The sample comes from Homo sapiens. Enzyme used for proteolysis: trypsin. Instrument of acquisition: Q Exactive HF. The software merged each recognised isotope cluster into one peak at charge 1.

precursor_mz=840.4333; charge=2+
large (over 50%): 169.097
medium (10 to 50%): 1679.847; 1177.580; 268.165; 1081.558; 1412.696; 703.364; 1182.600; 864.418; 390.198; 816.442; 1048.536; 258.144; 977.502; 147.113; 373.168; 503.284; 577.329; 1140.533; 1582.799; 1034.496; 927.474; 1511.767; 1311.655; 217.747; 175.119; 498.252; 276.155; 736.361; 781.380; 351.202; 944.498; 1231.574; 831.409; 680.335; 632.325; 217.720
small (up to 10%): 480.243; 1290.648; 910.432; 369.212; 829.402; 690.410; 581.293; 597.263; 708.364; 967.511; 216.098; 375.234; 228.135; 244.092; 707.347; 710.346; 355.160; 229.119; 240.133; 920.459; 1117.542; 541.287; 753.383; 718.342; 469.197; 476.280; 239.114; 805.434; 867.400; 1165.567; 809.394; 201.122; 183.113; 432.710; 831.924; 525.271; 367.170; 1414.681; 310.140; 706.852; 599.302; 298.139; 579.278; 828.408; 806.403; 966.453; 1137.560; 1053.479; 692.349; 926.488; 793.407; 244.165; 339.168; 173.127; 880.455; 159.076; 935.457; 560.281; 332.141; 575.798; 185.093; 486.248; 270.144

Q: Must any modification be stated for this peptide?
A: No modification to report.

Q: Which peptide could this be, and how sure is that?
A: {"PAVTETHQLAELNEK": 0.99}

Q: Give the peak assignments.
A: 147.113 y(1) | 276.155 y(2) | 390.198 y(3) | 503.284 y(4) | 632.325 y(5) | 703.364 y(6) | 816.442 y(7) | 944.498 y(8) | 1081.558 y(9) | 541.287 y(9) 2+ | 1182.600 y(10) | 1311.655 y(11) | 1412.696 y(12) | 706.852 y(12) 2+ | 1511.767 y(13) | 1582.799 y(14) | 169.097 b(2) | 268.165 b(3) | 369.212 b(4) | 498.252 b(5) | 599.302 b(6) | 736.361 b(7) | 864.418 b(8) | 432.710 b(8) 2+ | 977.502 b(9) | 1048.536 b(10) | 1177.580 b(11) | 258.144 y(2)-H2O | 373.168 y(3)-NH3 | 486.248 y(4)-NH3 | 926.488 y(8)-H2O | 927.474 y(8)-NH3 | 351.202 b(4)-H2O | 480.243 b(5)-H2O | 581.293 b(6)-H2O | 718.342 b(7)-H2O | 708.364 a(7) | 831.924 parent-NH3 2+ | 1679.847 parent | 173.127 int. VT-CO | 183.113 int. VT-H2O | 201.122 int. VT | 216.098 int. NE-CO | 228.135 int. LN | 239.114 int. TH | 244.092 int. NE | 332.141 int. TET | 367.170 int. THQ | 707.347 y(12) 2+ isotope

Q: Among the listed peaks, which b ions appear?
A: b2, b3, b4, b5, b6, b7, b8, b9, b10 and b11.